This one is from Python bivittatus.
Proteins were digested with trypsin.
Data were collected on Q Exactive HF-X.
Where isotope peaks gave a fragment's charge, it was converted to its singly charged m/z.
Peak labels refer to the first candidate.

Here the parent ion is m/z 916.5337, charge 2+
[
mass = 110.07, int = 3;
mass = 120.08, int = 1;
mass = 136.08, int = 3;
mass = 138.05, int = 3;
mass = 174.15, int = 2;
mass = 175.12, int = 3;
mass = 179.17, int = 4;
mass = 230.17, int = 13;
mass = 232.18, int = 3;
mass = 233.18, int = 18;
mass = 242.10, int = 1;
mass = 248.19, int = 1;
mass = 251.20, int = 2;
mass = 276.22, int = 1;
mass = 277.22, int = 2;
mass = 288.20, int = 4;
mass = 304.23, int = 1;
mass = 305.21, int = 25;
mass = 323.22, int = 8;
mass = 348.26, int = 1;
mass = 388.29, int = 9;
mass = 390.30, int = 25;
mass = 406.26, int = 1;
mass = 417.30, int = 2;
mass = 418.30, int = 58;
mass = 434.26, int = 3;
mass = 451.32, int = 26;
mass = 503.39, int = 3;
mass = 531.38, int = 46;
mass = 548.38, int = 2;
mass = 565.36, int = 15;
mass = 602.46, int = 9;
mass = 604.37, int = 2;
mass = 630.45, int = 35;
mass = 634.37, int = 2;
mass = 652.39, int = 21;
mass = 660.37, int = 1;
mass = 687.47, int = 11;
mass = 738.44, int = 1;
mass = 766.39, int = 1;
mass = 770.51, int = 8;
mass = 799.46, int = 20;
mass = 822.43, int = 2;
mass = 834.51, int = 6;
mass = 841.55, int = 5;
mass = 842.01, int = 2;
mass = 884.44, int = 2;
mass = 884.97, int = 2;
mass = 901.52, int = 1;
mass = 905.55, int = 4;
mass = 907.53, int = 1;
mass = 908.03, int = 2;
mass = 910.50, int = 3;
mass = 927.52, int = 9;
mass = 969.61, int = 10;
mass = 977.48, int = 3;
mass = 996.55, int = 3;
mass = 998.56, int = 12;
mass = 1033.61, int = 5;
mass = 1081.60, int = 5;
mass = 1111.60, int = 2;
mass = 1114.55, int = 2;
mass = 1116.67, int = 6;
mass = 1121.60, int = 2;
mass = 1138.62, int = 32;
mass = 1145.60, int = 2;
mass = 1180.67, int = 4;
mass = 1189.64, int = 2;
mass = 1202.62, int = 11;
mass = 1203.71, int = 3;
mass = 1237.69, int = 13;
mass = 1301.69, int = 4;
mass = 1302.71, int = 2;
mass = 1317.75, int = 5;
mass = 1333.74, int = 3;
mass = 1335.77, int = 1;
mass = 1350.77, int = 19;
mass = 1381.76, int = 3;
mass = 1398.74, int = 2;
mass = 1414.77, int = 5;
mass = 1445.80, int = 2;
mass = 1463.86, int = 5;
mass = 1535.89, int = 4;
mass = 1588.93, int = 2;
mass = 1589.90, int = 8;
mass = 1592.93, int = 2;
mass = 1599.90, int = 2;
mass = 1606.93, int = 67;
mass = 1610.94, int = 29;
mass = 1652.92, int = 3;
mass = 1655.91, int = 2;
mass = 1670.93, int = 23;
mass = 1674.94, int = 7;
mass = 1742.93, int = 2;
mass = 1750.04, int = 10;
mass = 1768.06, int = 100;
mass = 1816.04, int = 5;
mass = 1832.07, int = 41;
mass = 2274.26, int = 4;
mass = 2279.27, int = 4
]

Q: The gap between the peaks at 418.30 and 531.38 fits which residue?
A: Taking the difference yields 113.08, in agreement with leucine or isoleucine (L/I), residue mass 113.08.

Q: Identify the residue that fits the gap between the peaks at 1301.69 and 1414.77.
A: The spacing of 113.08 matches leucine or isoleucine (L/I), whose residue mass is 113.08.

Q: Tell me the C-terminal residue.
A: Lysine [K].

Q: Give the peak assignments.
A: 451.32 -> y1 +K[+304.2071]; 565.36 -> y2 +N; 652.39 -> y3 +S; 799.46 -> y4 +F; 927.52 -> y5 +Q; 998.56 -> y6 +A; 1145.60 -> y7 +M[+15.9949]; 1202.62 -> y8 +G; 1301.69 -> y9 +V; 1414.77 -> y10 +L; 418.30 -> b1 +[+304.2071]-I; 531.38 -> b2 +L; 630.45 -> b3 +V; 687.47 -> b4 +G; 834.51 -> b5 +M[+15.9949]; 905.55 -> b6 +A; 1033.61 -> b7 +Q; 1180.67 -> b8 +F; 910.50 -> y5-NH3; 1081.60 -> y7-CH4SO; 1138.62 -> y8-CH4SO; 1237.69 -> y9-CH4SO; 1350.77 -> y10-CH4SO; 770.51 -> b5-CH4SO; 841.55 -> b6-CH4SO; 969.61 -> b7-CH4SO; 1116.67 -> b8-CH4SO; 1317.75 -> b10-CH4SO; 390.30 -> a1; 503.39 -> a2; 602.46 -> a3; 907.53 -> precursor-H2O(2+); 908.03 -> precursor-NH3(2+); 1832.07 -> precursor; 120.08 -> imm F; 305.21 -> tag ion

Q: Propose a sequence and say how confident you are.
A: [+304.2071]-ILVGM[+15.9949]AQFSNK[+304.2071] (confidence 99%)

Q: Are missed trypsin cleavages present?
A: The peptide contains none.

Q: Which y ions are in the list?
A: y1, y2, y3, y4, y5, y6, y7, y8, y9 and y10.

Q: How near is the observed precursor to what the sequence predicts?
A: Calculation gives m/z 916.5334, hence an error of +0.3 ppm.

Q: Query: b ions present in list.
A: b1, b2, b3, b4, b5, b6, b7 and b8.